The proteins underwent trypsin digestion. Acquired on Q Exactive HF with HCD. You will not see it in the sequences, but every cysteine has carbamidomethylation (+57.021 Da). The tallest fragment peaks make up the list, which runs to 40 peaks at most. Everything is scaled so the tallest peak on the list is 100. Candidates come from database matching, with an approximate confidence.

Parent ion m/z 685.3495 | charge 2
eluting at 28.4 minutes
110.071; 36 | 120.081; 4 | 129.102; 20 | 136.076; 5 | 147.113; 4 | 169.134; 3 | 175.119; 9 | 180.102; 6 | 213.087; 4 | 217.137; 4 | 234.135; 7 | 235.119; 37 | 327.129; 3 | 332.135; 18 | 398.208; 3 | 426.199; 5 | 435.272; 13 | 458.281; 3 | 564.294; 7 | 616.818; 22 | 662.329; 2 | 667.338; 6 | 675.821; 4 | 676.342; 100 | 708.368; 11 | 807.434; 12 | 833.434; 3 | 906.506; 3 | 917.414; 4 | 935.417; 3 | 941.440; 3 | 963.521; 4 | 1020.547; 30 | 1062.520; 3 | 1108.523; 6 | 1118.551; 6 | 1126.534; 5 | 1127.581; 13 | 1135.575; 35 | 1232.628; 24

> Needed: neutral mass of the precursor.
1368.684 Da, which is the difference m/z − 1.00728 multiplied by 2.

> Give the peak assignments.
175.119	y(1)
435.272	y(3)
708.368	y(6)
807.434	y(7)
906.506	y(8)
963.521	y(9)
1020.547	y(10)
1135.575	y(11)
1232.628	y(12)
616.818	y(12)^2+
235.119	b(2)
662.329	b(7)
935.417	b(10)
1118.551	y(11)-NH3
332.135	b(3)-H2O
917.414	b(10)-H2O
676.342	parent-H2O^2+
213.087	PD internal
327.129	PDGG internal
426.199	PDGGV internal
110.071	Imm-H
120.081	Imm-F

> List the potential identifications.
HPDGGVVSADFIR (99%)

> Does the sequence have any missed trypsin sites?
No, none.

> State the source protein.
Sarcosine dehydrogenase, mitochondrial (SMAX5B_003545, A0A2U9CF63), residues 869 to 881; number of other genes with the same peptide: 1.

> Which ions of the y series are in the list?
y1, y3, y6, y7, y8, y9, y10, y11 and y12.

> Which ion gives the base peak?
The peak at m/z 676.342 is parent-H2O^2+: the whole peptide after loss of water.